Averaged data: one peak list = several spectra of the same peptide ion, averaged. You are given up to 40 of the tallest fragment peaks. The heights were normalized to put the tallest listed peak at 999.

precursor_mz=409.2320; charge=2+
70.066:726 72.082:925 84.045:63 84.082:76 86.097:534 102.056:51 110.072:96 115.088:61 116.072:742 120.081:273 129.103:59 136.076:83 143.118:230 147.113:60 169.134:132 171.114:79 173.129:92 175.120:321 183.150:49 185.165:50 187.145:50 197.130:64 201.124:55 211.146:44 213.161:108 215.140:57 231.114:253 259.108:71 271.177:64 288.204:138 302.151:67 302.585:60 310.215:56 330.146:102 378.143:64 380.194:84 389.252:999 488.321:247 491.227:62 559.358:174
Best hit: Q(-17.03)FAVTLR (confidence 99%)
Mods: cyclisation to pyroglutamate on Q1
Chemical formula: C38H60N10O10
Protein's organism: Escherichia coli
Order not shown by the fragments: Q1-F2
Marked peaks:
| m/z | ion |
|---|---|
| 72.082 | immonium V |
| 84.045 | a1 |
| 86.097 | immonium L/I |
| 120.081 | immonium F |
| 143.118 | internal-AV-28 |
| 171.114 | internal-AV |
| 173.129 | internal-VT-28 |
| 175.120 | y1 |
| 187.145 | internal-TL-28 |
| 197.130 | internal-TL-18 |
| 201.124 | internal-VT |
| 215.140 | internal-TL |
| 231.114 | a2 |
| 259.108 | b2 |
| 271.177 | y2-17 |
| 288.204 | y2 |
| 302.151 | a3 |
| 330.146 | b3 |
| 389.252 | y3 |
| 488.321 | y4 |
| 559.358 | y5 |

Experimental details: Organism: Escherichia coli. Fragmentation method: HCD.